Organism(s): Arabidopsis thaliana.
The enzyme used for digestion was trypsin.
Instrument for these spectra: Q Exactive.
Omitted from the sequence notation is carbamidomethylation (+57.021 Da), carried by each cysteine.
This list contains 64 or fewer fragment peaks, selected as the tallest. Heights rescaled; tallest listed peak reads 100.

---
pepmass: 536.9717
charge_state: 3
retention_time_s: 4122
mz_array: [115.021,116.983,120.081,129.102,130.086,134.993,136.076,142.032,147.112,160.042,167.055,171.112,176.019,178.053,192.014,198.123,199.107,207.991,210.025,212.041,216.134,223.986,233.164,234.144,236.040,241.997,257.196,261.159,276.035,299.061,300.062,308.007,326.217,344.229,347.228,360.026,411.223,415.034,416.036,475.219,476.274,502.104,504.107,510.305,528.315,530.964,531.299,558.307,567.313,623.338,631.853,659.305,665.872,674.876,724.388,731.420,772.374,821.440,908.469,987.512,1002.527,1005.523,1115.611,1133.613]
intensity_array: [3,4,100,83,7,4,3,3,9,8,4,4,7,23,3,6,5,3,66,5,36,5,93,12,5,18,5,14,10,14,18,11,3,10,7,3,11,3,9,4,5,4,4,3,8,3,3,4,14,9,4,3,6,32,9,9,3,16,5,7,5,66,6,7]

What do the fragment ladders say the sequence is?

Taking the precursor at m/z 536.9717 with its charge of 3+, we get a neutral mass of 1607.893 Da.

y ladder, starting at 19.018 for water plus a proton, read from the C-terminus:
y1 147.112: +128.094 = K
y2 234.144: +87.032 = S
y3 347.228: +113.084 = L/I
y4 476.274: +129.046 = E
y5 623.338: +147.064 = F
y6 724.388: +101.050 = T
y7 821.440: +97.052 = P
y8 908.469: +87.029 = S
y9 1005.523: +97.054 = P
Intact peptide (MH+) less the final y ion: 603.38 = a gap of unknown composition

That gives <603.38>PSPTFELSK; these steps do not settle the rest. L stands for leucine or isoleucine, which have the same mass.

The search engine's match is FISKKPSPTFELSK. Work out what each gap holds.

- FISKK: calculated 603.374, observed 603.38
Total: 1607.892 Da calculated, 1607.893 Da from the precursor.

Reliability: 99%
Annotation: 120.081 (immonium F) | 129.102 (y(1)-H2O) | 130.086 (y(1)-NH3) | 147.112 (y(1)) | 171.112 (internal PT-CO) | 199.107 (internal PT) | 216.134 (y(2)-H2O) | 233.164 (a(2)) | 234.144 (y(2)) | 257.196 (internal KK) | 261.159 (b(2)) | 326.217 (internal SKK-H2O) | 344.229 (internal SKK) | 347.228 (y(3)) | 411.223 (y(7)²⁺) | 475.219 (internal PTFE) | 476.274 (y(4)) | 530.964 (precursor-H2O³⁺) | 531.299 (precursor-NH3³⁺) | 623.338 (y(5)) | 659.305 (internal PSPTFE) | 665.872 (y(12)-H2O²⁺) | 674.876 (y(12)²⁺) | 724.388 (y(6)) | 731.420 (y(13)²⁺) | 821.440 (y(7)) | 908.469 (y(8)) | 987.512 (y(9)-H2O) | 1005.523 (y(9)) | 1115.611 (b(10)-H2O)